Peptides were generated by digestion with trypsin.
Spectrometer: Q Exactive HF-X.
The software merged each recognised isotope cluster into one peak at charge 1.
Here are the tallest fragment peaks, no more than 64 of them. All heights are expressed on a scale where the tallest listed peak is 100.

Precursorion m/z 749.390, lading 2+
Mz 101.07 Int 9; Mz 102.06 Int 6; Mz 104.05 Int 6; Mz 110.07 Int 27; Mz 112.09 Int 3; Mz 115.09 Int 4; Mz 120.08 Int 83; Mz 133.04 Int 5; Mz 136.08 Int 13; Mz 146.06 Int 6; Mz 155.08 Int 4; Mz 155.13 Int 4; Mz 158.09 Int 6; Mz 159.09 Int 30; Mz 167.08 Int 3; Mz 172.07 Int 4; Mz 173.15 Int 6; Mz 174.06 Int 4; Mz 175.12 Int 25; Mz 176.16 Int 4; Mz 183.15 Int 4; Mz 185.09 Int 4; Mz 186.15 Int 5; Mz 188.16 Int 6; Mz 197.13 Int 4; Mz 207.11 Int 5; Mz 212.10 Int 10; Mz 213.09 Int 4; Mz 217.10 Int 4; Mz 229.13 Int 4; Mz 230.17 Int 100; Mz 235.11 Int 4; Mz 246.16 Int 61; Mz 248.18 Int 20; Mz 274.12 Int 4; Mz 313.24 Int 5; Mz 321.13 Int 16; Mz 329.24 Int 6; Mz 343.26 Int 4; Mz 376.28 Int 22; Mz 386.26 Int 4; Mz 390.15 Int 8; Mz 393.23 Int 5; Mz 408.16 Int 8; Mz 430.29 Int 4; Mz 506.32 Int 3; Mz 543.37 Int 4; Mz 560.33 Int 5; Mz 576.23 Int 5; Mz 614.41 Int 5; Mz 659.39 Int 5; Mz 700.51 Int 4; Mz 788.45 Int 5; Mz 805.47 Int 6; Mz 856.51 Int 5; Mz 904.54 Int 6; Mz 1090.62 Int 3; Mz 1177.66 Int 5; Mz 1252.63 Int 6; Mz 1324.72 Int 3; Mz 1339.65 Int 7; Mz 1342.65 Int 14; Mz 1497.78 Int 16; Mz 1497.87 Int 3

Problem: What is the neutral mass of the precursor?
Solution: The neutral mass is 1496.765 Da, from (m/z − 1.00728) × 2.

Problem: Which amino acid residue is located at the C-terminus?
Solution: The residue is arginine (R).

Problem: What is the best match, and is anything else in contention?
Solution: [Acetyl]-MFSWVSK[TMT6plex]DAR
Probability correct: 0.99

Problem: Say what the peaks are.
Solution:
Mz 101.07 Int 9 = ?; Mz 102.06 Int 6 = ?; Mz 104.05 Int 6 = M immonium; Mz 110.07 Int 27 = ?; Mz 112.09 Int 3 = R-NH3 immonium; Mz 115.09 Int 4 = ?; Mz 120.08 Int 83 = F immonium; Mz 133.04 Int 5 = ?; Mz 136.08 Int 13 = ?; Mz 146.06 Int 6 = a1; Mz 155.08 Int 4 = ?; Mz 155.13 Int 4 = ?; Mz 158.09 Int 6 = y1-NH3; Mz 159.09 Int 30 = W immonium; Mz 167.08 Int 3 = ?; Mz 172.07 Int 4 = ?; Mz 173.15 Int 6 = ?; Mz 174.06 Int 4 = b1; Mz 175.12 Int 25 = y1; Mz 176.16 Int 4 = ?; Mz 183.15 Int 4 = ?; Mz 185.09 Int 4 = ?; Mz 186.15 Int 5 = ?; Mz 188.16 Int 6 = ?; Mz 197.13 Int 4 = ?; Mz 207.11 Int 5 = int. FS-CO; Mz 212.10 Int 10 = ?; Mz 213.09 Int 4 = ?; Mz 217.10 Int 4 = int. FS-H2O; Mz 229.13 Int 4 = y2-NH3; Mz 230.17 Int 100 = whole tag; Mz 235.11 Int 4 = int. FS; Mz 246.16 Int 61 = y2; Mz 248.18 Int 20 = ?; Mz 274.12 Int 4 = int. SW; Mz 313.24 Int 5 = ?; Mz 321.13 Int 16 = b2; Mz 329.24 Int 6 = ?; Mz 343.26 Int 4 = ?; Mz 376.28 Int 22 = ?; Mz 386.26 Int 4 = ?; Mz 390.15 Int 8 = b3-H2O; Mz 393.23 Int 5 = ?; Mz 408.16 Int 8 = b3; Mz 430.29 Int 4 = ?; Mz 506.32 Int 3 = ?; Mz 543.37 Int 4 = ?; Mz 560.33 Int 5 = int. SK[TMT6plex]D; Mz 576.23 Int 5 = b4-H2O; Mz 614.41 Int 5 = ?; Mz 659.39 Int 5 = int. VSK[TMT6plex]D; Mz 700.51 Int 4 = ?; Mz 788.45 Int 5 = y5-NH3; Mz 805.47 Int 6 = y5; Mz 856.51 Int 5 = ?; Mz 904.54 Int 6 = y6; Mz 1090.62 Int 3 = y7; Mz 1177.66 Int 5 = y8; Mz 1252.63 Int 6 = b8; Mz 1324.72 Int 3 = y9; Mz 1339.65 Int 7 = ?; Mz 1342.65 Int 14 = ?; Mz 1497.78 Int 16 = parent; Mz 1497.87 Int 3 = ?

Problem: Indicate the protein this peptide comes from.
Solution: EH domain-containing protein 1 (EHD1, Q9H4M9), residues 1 to 10.

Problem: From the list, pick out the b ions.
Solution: b1, b2, b3 and b8.

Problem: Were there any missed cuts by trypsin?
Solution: The number of missed sites is 1: after K7.